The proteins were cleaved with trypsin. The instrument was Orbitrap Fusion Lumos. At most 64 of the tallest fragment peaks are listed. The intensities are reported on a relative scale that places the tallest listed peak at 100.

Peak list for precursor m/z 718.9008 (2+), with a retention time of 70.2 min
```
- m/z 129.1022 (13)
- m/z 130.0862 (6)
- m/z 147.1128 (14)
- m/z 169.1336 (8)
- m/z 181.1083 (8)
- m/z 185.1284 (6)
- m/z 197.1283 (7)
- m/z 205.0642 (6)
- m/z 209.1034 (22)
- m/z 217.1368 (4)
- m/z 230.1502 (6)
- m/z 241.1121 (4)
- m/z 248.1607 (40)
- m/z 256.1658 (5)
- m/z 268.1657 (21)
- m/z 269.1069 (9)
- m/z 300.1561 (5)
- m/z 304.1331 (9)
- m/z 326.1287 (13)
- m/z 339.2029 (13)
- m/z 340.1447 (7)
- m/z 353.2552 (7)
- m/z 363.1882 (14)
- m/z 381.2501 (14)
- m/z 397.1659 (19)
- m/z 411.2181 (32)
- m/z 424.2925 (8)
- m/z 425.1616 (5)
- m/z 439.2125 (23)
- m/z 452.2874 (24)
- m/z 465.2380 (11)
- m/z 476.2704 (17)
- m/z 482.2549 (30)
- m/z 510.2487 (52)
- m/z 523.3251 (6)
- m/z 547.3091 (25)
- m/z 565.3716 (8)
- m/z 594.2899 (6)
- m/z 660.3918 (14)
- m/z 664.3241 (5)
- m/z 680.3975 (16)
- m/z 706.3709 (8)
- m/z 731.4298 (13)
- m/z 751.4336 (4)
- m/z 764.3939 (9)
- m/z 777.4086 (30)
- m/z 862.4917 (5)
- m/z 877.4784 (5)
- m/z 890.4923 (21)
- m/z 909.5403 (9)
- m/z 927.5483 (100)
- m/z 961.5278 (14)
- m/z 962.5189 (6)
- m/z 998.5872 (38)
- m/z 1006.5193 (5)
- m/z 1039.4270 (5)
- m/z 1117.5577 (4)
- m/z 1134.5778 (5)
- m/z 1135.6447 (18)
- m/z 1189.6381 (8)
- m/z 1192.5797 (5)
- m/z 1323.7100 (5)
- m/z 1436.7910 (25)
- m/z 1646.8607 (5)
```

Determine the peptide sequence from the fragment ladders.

The precursor has m/z 718.9008 and charge 2+, which gives a neutral mass of 1435.787 Da.

y-ion series, C-terminus onward, starting at 19.018 (water plus a proton):
y1 147.1128: +128.0950 = K
y2 248.1607: +101.0479 = T
y3 363.1882: +115.0275 = D
y4 476.2704: +113.0822 = L/I
y5 547.3091: +71.0387 = A
y6 660.3918: +113.0827 = L/I
y7 731.4298: +71.0380 = A
y9 927.5483: +196.1185 = possibly P + V (order not shown)
y10 998.5872: +71.0389 = A
y11 1135.6447: +137.0575 = H
y13 1323.7100: +188.0653 = possibly G + M, or S + T (order not shown)
Difference between MH+ and the last y ion: 113.08 = L/I

Series: b; read from: N-terminus; start: a proton (1.007):
b? 439.2125: +438.2052 = residues left unassigned
b? 510.2487: +71.0362 = A
b? 706.3709: +196.1222 = possibly P + V (order not shown)
b? 777.4086: +71.0377 = A
b? 890.4923: +113.0837 = L/I
b? 961.5278: +71.0355 = A
b? 1189.6381: +228.1103 = possibly D + L/I, or E + V, or M + P (order not shown)
From the last b ion to the whole peptide (MH+, less water): 229.15 = possibly K + T (order not shown)

Reading, N- to C-terminus: L{188.0653}HA{196.1222}ALALDTK (unresolved stretches are given as masses). Any L could be I.

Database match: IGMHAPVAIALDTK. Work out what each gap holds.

188.0653 = GM (calculated 188.062)
196.1222 = PV (calculated 196.121)
Whole peptide: calculated 1435.786 Da, measured 1435.787.

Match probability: 99%
Fragment annotation: 147.1128 is y1, 248.1607 is y2, 363.1882 is y3, 476.2704 is y4, 547.3091 is y5, 660.3918 is y6, 731.4298 is y7, 927.5483 is y9, 998.5872 is y10, 1135.6447 is y11, 1323.7100 is y13, 439.2125 is b4, 510.2487 is b5, 706.3709 is b7, 777.4086 is b8, 890.4923 is b9, 961.5278 is b10, 1189.6381 is b12, 129.1022 is y1-H2O, 130.0862 is y1-NH3, 230.1502 is y2-H2O, 909.5403 is y9-H2O, 411.2181 is a4, 482.2549 is a5, 862.4917 is a9, 1436.7910 is parent, 169.1336 is PV-CO internal, 181.1083 is HA-CO internal, 185.1284 is AI internal, 197.1283 is PV internal, 209.1034 is HA internal, 241.1121 is MH-CO internal, 256.1658 is AIA internal, 268.1657 is APV internal, 269.1069 is MH internal, 300.1561 is ALD internal, 326.1287 is GMH internal, 339.2029 is APVA internal, 340.1447 is MHA internal, 381.2501 is PVAI internal, 397.1659 is GMHA internal, 452.2874 is PVAIA internal, 565.3716 is PVAIAL internal
Likely co-fragmented peptide: M[Oxidation]GVQEIAVEGFNK, charge 2, m/z 719.36; its peaks: 205.0642 is b2, 304.1331 is b3, 594.2899 is y5, 764.3939 is y7, 877.4784 is y8, 1006.5193 is y9, 1134.5778 is y10